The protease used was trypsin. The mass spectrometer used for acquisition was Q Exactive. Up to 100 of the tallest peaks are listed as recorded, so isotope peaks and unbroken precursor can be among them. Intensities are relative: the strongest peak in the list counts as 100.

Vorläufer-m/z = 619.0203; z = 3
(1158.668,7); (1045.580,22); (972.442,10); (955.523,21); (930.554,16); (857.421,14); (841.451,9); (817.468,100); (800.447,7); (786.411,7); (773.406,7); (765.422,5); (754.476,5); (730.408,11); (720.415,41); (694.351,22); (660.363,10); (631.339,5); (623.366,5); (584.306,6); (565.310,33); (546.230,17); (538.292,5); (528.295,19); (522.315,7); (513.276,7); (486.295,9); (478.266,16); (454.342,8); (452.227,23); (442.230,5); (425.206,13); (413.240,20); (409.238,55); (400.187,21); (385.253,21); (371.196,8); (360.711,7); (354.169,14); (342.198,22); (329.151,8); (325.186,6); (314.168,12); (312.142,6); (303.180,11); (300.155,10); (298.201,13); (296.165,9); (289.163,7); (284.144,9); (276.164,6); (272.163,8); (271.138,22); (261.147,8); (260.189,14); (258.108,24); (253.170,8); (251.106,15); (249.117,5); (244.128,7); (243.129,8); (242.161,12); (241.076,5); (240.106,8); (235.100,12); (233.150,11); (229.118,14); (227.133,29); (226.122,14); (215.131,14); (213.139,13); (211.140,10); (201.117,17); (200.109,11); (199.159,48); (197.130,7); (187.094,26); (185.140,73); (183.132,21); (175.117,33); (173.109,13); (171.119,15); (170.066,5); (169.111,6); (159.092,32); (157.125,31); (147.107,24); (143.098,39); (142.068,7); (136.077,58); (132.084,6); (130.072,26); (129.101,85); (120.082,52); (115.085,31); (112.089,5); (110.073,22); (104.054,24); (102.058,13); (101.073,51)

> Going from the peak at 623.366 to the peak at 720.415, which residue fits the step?
The observed gap, 97.049, agrees with the residue mass of proline (P), 97.053.

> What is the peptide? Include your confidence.
AAQEIALIDLPPTHPIR, 99%

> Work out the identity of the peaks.
imm(H) 110.073 | a2 115.085 | y1 175.117 | b3 271.138 | y5-H2O(2+) 303.180 | y6(2+) 360.711 | y3 385.253 | b4 400.187 | y7(2+) 409.238 | internal-ALID 413.240 | internal-AQEI 442.230 | b5 513.276 | y4 522.315 | b6 584.306 | y5 623.366 | y6 720.415 | y7-NH3 800.447 | y7 817.468 | y8 930.554 | y9 1045.580 | y10 1158.668

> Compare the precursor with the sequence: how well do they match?
The calculated m/z equals 619.0194; accordingly, the error equals +1.5 ppm.

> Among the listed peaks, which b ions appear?
b3, b4, b5 and b6.

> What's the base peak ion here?
Ion y7 is the peak at m/z 817.468: the last 7 residues (PPTHPIR), charge 1+.

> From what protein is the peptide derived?
14-3-3 domain-containing protein (KY290_023561, A0ABQ7V7J8), residues 164 to 180; number of other genes with the same peptide: 1.